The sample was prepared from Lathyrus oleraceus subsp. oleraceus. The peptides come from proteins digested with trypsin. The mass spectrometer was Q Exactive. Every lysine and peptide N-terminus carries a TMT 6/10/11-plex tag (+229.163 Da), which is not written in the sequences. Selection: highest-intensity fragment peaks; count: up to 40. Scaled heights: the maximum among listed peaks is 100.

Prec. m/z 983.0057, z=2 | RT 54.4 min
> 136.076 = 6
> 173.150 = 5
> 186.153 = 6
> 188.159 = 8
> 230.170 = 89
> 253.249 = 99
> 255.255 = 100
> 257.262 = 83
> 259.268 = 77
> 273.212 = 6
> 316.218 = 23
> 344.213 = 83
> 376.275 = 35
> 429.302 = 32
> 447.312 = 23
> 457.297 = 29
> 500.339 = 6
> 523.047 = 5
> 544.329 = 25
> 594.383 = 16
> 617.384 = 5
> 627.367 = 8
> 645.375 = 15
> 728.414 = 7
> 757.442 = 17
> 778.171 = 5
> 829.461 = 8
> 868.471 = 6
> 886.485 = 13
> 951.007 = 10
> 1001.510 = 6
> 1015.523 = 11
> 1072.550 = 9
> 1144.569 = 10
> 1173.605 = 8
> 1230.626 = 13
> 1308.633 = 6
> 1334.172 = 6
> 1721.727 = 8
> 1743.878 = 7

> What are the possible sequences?
NISTM[+15.9949]TADEYFAK 99%

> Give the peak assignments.
y1 (376.275), y2 (447.312), y3 (594.383), y4 (757.442), y5 (886.485), y6 (1001.510), y7 (1072.550), y8 (1173.605), b1 (344.213), b2 (457.297), b3 (544.329), b4 (645.375), y5-H2O (868.471), b4-H2O (627.367), b5-CH4SO (728.414), b6-CH4SO (829.461), b8-CH4SO (1015.523), b9-CH4SO (1144.569), a1 (316.218), a2 (429.302), a4 (617.384), p-CH4SO^2 (951.007), imm(Y) (136.076), intact tag (230.170)

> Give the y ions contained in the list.
y1, y2, y3, y4, y5, y6, y7 and y8.